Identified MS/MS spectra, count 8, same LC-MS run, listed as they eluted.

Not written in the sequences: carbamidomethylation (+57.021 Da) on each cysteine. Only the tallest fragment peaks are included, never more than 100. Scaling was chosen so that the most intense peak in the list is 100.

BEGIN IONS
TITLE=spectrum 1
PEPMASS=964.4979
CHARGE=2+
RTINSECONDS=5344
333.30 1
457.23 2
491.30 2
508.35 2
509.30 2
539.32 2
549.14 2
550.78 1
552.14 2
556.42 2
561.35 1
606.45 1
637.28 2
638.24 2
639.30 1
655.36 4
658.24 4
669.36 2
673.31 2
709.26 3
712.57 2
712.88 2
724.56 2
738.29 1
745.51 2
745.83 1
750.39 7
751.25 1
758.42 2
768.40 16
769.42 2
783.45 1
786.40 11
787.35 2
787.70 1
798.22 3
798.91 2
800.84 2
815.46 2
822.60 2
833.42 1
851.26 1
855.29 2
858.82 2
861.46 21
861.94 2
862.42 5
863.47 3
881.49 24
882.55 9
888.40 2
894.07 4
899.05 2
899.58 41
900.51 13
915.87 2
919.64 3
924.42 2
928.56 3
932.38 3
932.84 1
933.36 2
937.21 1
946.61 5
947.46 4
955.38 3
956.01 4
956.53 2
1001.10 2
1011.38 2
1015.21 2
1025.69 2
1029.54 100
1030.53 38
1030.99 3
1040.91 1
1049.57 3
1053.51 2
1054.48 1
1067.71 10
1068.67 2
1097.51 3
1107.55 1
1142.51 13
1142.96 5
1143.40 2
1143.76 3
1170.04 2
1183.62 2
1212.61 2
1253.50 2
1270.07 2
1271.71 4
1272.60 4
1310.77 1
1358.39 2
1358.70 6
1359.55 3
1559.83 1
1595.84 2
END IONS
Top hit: LLTELSELPAPSADGTGTR
Conf.: 99%
Peak identities:
ion	m/z
y5	491.30
a7	758.42
b7-18	768.40
b7	786.40
b7 M+1	787.35
y9	861.46
b8-18	881.49
b8-18 M+1	882.55
b8	899.58
b8 M+1	900.51
y10	932.38
y11	1029.54
y11 M+1	1030.53
b10-18	1049.57
b10	1067.71
b10 M+1	1068.67
y12	1142.51
y13	1271.71
y13 M+1	1272.60
y14	1358.70
y14 M+1	1359.55
b16	1595.84

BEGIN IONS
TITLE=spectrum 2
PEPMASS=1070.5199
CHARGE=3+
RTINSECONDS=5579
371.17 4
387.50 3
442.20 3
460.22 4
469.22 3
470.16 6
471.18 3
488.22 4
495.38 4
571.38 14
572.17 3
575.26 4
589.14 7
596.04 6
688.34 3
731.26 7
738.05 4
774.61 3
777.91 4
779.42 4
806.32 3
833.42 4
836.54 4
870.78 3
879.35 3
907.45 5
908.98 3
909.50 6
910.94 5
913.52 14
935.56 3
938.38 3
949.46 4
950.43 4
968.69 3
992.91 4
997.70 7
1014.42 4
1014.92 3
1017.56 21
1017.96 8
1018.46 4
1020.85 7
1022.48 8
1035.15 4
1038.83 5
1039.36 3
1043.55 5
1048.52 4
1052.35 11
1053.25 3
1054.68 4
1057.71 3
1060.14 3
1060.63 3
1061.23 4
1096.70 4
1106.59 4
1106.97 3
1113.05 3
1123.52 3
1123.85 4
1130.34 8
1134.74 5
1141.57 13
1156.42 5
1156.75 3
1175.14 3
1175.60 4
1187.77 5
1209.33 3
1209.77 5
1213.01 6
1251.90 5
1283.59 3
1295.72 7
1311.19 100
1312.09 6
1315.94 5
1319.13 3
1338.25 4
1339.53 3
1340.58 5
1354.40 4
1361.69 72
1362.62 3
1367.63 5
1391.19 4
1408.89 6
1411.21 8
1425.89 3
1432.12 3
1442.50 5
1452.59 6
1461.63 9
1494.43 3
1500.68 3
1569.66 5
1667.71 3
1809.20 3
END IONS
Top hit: MGVTVTPVISRPEGTGWTGCTGYVQEVAEK
Conf.: 99%
Peak identities:
ion	m/z
b5-18	470.16
b5	488.22
b11(2+)	571.38
y5	575.26
b6	589.14
y9	1022.48
y20(2+)	1113.05
b11	1141.57
y21(2+)	1156.42
y22(2+)	1213.01
y11	1283.59
y24(2+)	1311.19
y12	1340.58
y25(2+)	1361.69
b13	1367.63
y26(2+)	1411.21
b27(2+)	1432.12
y27(2+)	1461.63

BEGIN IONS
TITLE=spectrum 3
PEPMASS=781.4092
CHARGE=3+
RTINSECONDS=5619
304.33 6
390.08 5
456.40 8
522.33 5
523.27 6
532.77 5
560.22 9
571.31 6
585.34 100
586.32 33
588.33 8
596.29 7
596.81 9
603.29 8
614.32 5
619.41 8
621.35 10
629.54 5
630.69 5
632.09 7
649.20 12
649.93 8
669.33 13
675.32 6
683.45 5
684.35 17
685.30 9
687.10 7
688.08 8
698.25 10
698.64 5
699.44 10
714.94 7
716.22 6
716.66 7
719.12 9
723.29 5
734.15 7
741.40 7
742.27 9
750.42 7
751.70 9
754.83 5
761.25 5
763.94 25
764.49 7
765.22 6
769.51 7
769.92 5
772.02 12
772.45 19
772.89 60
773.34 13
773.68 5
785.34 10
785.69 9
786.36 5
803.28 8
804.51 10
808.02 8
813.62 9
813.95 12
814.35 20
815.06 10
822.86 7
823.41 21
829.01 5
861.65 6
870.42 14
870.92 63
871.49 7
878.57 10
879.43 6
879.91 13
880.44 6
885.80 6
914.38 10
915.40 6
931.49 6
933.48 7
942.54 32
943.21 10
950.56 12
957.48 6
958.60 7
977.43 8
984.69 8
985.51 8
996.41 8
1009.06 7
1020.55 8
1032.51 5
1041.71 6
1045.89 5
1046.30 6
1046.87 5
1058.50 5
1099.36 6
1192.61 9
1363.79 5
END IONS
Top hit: AALAVSRPMTAVEMESLPLAER
Conf.: 99%
Peak identities:
ion	m/z
y5	585.34
y5 M+1	586.32
b13(2+)	649.20
b7	669.33
y6	698.25
y13(2+)	723.29
y7	785.34
b16-18(2+)	813.95
b16(2+)	822.86
b17-18(2+)	870.42
b17(2+)	879.91
y8	914.38
b19(2+)	984.69

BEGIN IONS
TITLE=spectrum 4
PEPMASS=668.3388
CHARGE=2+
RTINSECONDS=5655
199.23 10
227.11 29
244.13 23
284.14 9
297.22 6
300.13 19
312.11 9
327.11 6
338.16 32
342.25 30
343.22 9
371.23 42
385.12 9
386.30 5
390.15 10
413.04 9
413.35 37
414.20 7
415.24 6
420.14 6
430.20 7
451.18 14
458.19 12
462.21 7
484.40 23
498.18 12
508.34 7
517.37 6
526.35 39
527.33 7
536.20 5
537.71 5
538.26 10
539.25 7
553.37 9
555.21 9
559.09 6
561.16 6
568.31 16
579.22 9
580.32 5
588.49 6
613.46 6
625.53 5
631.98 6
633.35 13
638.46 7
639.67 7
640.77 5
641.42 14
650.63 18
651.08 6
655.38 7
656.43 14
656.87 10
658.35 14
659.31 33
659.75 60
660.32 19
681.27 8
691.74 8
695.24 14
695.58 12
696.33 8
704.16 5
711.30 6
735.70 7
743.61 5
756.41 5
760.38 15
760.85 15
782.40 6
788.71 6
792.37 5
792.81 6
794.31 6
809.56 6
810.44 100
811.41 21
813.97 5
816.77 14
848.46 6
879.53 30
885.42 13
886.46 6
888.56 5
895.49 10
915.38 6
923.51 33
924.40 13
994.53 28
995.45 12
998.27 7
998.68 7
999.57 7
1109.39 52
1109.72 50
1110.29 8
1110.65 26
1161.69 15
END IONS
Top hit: LLDALDDELYR
Conf.: 99%
Peak identities:
ion	m/z
a2	199.23
b2	227.11
y2	338.16
b3	342.25
b4	413.35
b4 M+1	414.20
y3	451.18
b5-18	508.34
b5	526.35
b5 M+1	527.33
y9(2+)	555.21
b6	641.42
precursor-18(2+)	659.75
y5	695.24
b7	756.41
y6-18	792.37
y6	810.44
y6 M+1	811.41
b8	885.42
b8 M+1	886.46
y7	923.51
y7 M+1	924.40
y8	994.53
y8 M+1	995.45
b9	998.68
y9	1109.39
b10	1161.69

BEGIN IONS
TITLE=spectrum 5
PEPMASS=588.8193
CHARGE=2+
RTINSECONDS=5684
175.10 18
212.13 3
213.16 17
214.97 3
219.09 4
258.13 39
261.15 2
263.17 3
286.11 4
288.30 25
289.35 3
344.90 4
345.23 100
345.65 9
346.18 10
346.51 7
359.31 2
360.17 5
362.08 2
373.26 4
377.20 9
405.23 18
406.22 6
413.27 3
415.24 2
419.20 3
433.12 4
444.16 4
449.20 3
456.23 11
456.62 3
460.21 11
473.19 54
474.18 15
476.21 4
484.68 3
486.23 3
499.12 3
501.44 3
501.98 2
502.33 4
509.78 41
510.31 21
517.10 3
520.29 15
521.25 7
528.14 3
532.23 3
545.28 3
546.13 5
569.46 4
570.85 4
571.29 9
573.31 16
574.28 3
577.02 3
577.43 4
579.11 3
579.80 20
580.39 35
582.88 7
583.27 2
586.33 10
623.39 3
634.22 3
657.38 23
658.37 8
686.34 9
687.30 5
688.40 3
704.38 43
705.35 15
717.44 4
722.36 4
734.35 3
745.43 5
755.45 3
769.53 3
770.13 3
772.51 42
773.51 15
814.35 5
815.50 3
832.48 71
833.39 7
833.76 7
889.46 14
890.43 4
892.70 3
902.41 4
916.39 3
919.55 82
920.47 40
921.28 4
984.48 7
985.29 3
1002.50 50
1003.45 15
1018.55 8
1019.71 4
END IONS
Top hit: SAVFDALQGLR
Conf.: 99%
Peak identities:
ion	m/z
y1	175.10
b3	258.13
y2	288.30
y3	345.23
a4	377.20
b4	405.23
b4 M+1	406.22
y4-17	456.23
y8(2+)	460.21
y4	473.19
y4 M+1	474.18
b5-18	502.33
y9(2+)	509.78
b5	520.29
b5 M+1	521.25
b6-18	573.31
b6-18 M+1	574.28
precursor-18(2+)	579.80
y5	586.33
y6	657.38
y6 M+1	658.37
b7-18	686.34
b7-18 M+1	687.30
b7	704.38
b7 M+1	705.35
y7-17	755.45
y7	772.51
y7 M+1	773.51
b8-18	814.35
b8	832.48
b8 M+1	833.39
b9	889.46
b9 M+1	890.43
y8	919.55
y8 M+1	920.47
b10-18	984.48
b10-18 M+1	985.29
b10	1002.50
b10 M+1	1003.45
y9	1018.55
y9 M+1	1019.71

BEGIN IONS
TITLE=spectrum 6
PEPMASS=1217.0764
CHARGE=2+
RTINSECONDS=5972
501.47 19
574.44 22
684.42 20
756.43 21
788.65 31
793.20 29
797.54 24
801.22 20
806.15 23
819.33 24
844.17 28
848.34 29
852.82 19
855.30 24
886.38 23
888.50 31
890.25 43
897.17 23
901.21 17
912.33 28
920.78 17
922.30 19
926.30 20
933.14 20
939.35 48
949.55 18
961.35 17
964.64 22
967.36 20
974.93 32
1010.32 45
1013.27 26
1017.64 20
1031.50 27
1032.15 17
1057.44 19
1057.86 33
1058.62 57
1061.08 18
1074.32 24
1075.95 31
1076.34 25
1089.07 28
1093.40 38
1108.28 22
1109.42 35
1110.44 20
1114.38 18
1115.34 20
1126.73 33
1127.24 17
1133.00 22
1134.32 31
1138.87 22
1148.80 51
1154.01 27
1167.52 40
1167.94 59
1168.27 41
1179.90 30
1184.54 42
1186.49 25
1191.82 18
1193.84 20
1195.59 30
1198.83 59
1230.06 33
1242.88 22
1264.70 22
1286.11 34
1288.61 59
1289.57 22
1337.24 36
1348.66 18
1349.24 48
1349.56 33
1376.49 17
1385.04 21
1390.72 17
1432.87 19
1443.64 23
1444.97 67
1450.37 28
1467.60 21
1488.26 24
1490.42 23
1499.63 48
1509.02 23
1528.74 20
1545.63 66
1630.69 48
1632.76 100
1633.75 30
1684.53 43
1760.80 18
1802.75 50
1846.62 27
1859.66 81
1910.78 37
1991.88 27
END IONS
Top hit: LFNQAGGLSSGLAADDTYNIYDK
Conf.: 90%
Peak identities:
ion	m/z
b5	574.44
b8	801.22
b9	888.50
y8	1031.50
y11	1288.61
y11 M+1	1289.57
b16-18	1499.63
y14	1545.63
y15	1632.76
y15 M+1	1633.75
y17	1802.75
y18	1859.66
b20-17	1991.88

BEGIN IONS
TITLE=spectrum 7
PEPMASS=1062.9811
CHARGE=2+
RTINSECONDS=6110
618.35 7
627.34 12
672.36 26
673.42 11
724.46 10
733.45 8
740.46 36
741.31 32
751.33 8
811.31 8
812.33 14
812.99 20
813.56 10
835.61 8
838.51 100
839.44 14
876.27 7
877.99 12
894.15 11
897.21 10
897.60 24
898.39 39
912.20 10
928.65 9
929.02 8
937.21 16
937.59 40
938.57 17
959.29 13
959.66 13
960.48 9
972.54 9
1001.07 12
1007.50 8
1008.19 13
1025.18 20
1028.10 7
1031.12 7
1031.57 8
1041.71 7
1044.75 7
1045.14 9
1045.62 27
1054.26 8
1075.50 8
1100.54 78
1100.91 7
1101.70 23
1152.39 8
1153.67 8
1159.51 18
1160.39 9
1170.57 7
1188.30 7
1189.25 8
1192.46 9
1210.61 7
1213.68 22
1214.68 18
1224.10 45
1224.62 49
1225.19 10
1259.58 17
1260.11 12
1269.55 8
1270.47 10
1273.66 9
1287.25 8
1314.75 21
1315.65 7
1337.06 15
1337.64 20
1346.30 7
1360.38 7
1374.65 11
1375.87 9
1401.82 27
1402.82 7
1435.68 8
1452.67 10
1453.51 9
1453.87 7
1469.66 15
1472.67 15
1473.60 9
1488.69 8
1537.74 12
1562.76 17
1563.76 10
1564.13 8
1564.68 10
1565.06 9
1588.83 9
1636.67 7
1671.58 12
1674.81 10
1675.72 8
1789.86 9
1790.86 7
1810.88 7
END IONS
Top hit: YDGDSDASTLYVGYEALASK
Conf.: 99%
Peak identities:
ion	m/z
y6	618.35
b7	724.46
b8	811.31
y8	838.51
y8 M+1	839.44
b9	912.20
y9	937.59
y9 M+1	938.57
b10-18	1007.50
y10	1100.54
b11-18	1170.57
b11	1188.30
y11	1213.68
y11 M+1	1214.68
b12-18	1269.55
y12	1314.75
y12 M+1	1315.65
y13	1401.82
y13 M+1	1402.82
y14	1472.67
y14 M+1	1473.60
b15	1636.67
y16	1674.81
y16 M+1	1675.72
y17	1789.86
y17 M+1	1790.86

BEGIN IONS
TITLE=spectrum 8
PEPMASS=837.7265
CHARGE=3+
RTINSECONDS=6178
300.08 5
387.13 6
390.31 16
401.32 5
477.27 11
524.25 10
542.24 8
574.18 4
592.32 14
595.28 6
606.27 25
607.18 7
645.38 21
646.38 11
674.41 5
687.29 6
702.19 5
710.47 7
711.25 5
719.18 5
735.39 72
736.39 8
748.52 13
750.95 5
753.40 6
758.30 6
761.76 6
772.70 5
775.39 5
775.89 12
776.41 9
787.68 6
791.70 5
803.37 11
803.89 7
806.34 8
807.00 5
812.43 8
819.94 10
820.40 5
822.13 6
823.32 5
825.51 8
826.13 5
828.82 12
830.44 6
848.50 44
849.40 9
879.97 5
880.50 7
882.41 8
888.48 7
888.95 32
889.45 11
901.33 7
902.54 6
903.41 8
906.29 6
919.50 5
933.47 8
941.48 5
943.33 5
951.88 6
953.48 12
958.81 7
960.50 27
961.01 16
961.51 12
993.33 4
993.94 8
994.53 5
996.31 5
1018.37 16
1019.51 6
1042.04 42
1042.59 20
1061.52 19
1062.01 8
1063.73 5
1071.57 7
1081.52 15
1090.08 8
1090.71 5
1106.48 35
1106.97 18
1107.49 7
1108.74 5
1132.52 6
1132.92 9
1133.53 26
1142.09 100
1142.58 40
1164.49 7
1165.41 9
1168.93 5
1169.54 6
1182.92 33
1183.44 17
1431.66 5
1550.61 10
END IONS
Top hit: DLAEYNSIEEKEELLEESGWK
Conf.: 99%
Peak identities:
ion	m/z
y3	390.31
y4	477.27
b5	592.32
y5	606.27
y5 M+1	607.18
y11(2+)	674.41
y6	735.39
y6 M+1	736.39
b7-18	775.39
b13(2+)	775.89
y13(2+)	803.37
y7-18	830.44
y7	848.50
y7 M+1	849.40
b8-18	888.48
b15(2+)	888.95
y15(2+)	903.41
b16(2+)	953.48
y16(2+)	960.50
y8	961.51
y17(2+)	1042.04
b18(2+)	1061.52
b19(2+)	1090.08
y18(2+)	1106.48
y19(2+)	1142.09
b10	1164.49
b20(2+)	1182.92
b13	1550.61

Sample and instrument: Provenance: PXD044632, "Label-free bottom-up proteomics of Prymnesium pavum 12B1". The sample derives from Prymnesium parvum. Experimental condition: strain: 12B1; material: lyophilized cell pellet; extract: tryptic peptides (urea/SDS lysate). Enzymatic digestion was performed using trypsin. Mass spectrometer: Orbitrap Fusion. Fragmentation method: CID. The fragment scans are low resolution (about ±0.5 m/z).